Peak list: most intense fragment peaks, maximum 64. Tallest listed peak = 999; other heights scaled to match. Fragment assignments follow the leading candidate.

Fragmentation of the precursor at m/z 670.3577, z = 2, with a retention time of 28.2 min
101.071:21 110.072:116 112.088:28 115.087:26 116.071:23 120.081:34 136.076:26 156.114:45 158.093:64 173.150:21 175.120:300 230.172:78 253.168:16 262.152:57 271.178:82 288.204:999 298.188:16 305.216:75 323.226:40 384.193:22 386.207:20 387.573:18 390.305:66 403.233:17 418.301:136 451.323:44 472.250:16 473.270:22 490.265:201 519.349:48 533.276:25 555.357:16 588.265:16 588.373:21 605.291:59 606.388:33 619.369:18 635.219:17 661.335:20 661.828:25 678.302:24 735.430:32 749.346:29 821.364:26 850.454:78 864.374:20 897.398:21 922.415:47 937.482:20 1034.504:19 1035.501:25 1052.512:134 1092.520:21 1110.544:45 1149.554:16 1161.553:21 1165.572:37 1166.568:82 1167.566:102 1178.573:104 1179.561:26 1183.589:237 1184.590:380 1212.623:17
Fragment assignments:
  112.088 imm. R-NH3
  158.093 y1-NH3
  175.120 y1
  271.178 y2-NH3
  288.204 y2
  305.216 tag ion
  386.207 y3-NH3
  390.305 a1
  403.233 y3
  418.301 b1
  472.250 y4-H2O
  490.265 y4
  519.349 b2
  588.265 y5-NH3
  588.373 b3-H2O
  605.291 y5
  735.430 b4
  821.364 y7
  850.454 b5
  922.415 y8
  937.482 b6
  1034.504 b7-H2O
  1035.501 b7-H2O M+1
  1052.512 b7
Call: [TMTpro]-LTSEDSDLR (prob. 99%)
Modified residues: a TMTpro tag on the N-terminus | Elemental formula: C49[13C]7H95N13[15N]2O22 | Calculated mass: 1338.6952 Da | Intensity explained: 56% | Bond coverage: 7 of 8 | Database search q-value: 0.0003 | Source protein: Trafficking protein particle complex 8 (Trappc8, A0A286YCX6) | Residues: 529-537 | Protein's organism: Mus musculus | Order taken from the database: S3-E4

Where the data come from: Taxonomy: Mus musculus. Medial prefrontal cortex lysed in SDS buffer with protease inhibitors, reduced with DTT, alkylated with iodoacetamide, acetone precipitated, digested, TMT labelled; LC-MS/MS on Orbitrap Fusion Lumos. Sample details: material: medial prefrontal cortex. Proteolytic enzyme: trypsin. Acquisition instrument: Orbitrap Fusion Lumos.